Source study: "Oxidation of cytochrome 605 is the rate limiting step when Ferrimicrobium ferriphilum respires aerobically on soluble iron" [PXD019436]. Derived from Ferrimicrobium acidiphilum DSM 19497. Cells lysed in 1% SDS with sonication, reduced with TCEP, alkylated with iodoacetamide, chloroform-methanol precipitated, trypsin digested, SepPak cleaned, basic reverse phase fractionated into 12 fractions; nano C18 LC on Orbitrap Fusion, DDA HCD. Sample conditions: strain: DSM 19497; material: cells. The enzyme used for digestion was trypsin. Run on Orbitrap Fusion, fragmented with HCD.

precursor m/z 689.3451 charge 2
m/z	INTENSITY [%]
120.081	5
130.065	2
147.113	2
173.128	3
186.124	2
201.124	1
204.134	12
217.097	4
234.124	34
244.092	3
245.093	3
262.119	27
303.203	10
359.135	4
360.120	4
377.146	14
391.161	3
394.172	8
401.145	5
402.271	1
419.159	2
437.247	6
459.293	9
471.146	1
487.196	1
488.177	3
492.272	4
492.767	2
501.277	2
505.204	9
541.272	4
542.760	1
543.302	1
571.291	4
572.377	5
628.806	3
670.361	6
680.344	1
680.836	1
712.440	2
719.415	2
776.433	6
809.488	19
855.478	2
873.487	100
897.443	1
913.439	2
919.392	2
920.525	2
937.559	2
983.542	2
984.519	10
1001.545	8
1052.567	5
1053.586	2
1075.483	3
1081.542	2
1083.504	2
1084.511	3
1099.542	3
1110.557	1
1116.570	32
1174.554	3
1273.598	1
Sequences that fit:
  NFDQPGM(ox)IGVVGK | 99%
PTMs: oxidation on M7
Calculated monoisotopic mass: 1376.6758 Da
Bonds covered: 11 of 12
Species: Ferrimicrobium acidiphilum
Precursor neutral mass: 1376.676 Da
Stretches of unproven order: N1-F2
Peak labels: 147.113 (y1); 204.134 (y2); 303.203 (y3); 402.271 (y4); 459.293 (y5); 572.377 (y6); 719.415 (y7); 776.433 (y8); 873.487 (y9); 437.247 (y9^2); 1001.545 (y10); 501.277 (y10^2); 1116.570 (y11); 262.119 (b2); 377.146 (b3); 505.204 (b4); 919.392 (b8); 1075.483 (b10); 1174.554 (b11); 186.124 (y2-H2O); 712.440 (y8-CH4SO); 809.488 (y9-CH4SO); 984.519 (y10-NH3); 492.767 (y10-NH3^2); 1052.567 (y11-CH4SO); 1099.542 (y11-NH3); 245.093 (b2-NH3); 359.135 (b3-H2O); 360.120 (b3-NH3); 487.196 (b4-H2O); 488.177 (b4-NH3); 1110.557 (b11-CH4SO); 234.124 (a2); 680.344 (p-H2O^2); 680.836 (p-NH3^2); 244.092 (int. DQ); 391.161 (int. FDQ); 571.291 (int. PGM(ox)IGV); 120.081 (imm F)